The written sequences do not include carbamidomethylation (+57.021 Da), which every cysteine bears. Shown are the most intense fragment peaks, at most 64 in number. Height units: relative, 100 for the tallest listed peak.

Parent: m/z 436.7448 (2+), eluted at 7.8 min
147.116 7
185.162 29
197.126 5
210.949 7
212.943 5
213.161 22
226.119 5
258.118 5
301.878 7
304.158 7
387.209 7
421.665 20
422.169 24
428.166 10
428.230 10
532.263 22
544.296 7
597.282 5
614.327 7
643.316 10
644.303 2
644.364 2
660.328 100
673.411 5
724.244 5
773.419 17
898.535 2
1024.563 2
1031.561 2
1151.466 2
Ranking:
1. VLQEVER (90%)
PTMs: none
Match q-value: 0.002
Residues whose order the peaks leave open: E4-V5, E6-R7
Peak annotations: [(185.162, "a2"), (213.161, "b2"), (304.158, "y2"), (387.209, "y6²⁺"), (428.230, "precursor-NH3²⁺"), (532.263, "y4"), (643.316, "y5-NH3"), (660.328, "y5"), (773.419, "y6")]

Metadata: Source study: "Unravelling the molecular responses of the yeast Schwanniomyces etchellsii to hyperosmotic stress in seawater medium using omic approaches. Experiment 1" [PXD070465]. Schwanniomyces etchellsii was grown in freshwater-based (YPD) or seawater-based (SW-YPD) medium and sampled at different growth stages. Proteomes were compared to find molecular features behind its halotolerance. The sample: organism: Schwanniomyces etchellsii; strain: CECT 11406; material: yeast cells. Proteins were cut into peptides with trypsin. The peptides were measured on TripleTOF 6600+.